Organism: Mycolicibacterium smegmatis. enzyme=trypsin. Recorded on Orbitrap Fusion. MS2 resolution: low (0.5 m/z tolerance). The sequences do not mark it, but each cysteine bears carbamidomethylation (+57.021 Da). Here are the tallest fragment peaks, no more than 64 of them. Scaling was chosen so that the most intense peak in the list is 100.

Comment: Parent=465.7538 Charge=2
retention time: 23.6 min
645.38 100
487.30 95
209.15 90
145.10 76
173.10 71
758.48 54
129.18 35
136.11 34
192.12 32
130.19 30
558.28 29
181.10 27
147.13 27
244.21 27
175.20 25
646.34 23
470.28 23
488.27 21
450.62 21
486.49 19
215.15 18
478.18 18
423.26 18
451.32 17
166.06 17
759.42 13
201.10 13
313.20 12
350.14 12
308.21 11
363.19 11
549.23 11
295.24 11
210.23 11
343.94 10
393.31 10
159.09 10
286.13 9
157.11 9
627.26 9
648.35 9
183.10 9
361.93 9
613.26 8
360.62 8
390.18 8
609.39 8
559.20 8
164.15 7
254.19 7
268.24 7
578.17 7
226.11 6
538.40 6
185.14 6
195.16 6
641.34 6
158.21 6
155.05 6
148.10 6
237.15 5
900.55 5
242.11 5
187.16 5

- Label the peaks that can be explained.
  175.20 is y1 +R, 390.18 is y4 +GGT, 487.30 is y5 +P, 244.21 is y5^2+, 558.28 is y6 +A, 645.38 is y7 +S, 758.48 is y8 +L, 173.10 is b2 +TA, 286.13 is b3 +L, 157.11 is y1-H2O, 470.28 is y5-NH3, 155.05 is b2-H2O, 268.24 is b3-H2O, 145.10 is a2, 488.27 is y5 isotope, 559.20 is y6 isotope, 646.34 is y7 isotope, 759.42 is y8 isotope

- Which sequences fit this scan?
  1. TALSAPGGTR - 99%

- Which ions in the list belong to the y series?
  y1, y4, y5, y6, y7 and y8.

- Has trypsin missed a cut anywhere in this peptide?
  Count: 0.